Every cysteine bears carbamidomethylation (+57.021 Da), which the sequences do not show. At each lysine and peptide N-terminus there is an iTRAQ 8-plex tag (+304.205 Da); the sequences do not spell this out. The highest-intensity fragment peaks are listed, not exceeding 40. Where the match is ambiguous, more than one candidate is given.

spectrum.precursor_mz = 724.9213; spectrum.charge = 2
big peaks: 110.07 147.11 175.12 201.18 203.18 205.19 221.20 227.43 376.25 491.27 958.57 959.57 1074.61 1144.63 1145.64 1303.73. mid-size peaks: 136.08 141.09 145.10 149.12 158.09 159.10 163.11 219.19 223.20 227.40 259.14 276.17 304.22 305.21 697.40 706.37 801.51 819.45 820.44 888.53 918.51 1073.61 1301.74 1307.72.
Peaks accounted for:
mz,ion
175.12,y1 +R
276.17,y2 +T
958.57,y10
1073.61,y11 +D
376.25,b1 +A
491.27,b2 +D
706.37,b5 +ASG
819.45,b6 +L
918.51,b7 +V
158.09,y1-NH3
259.14,y2-NH3
Best match: ADASGLVAALTR
Chance of being right: 99%
Mods: only the fixed ones | Formula: C55[13C]7H109N18[15N]O20 | Calculated mass: 1447.8301 Da | Error: -1.4 ppm | Share of listed intensity explained: 25% | Bonds covered: 7 of 11 | Order not fixed by the main ion series: A3-G5, A8-L10

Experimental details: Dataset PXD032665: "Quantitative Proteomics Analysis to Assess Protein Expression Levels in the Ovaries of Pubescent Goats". Origin (species): Capra hircus. Sample details: strain: Anhui white goat; material: ovary; itraq mix: prepubertal and pubertal ovaries. The peptides come from proteins digested with trypsin. Instrument: Q Exactive HF.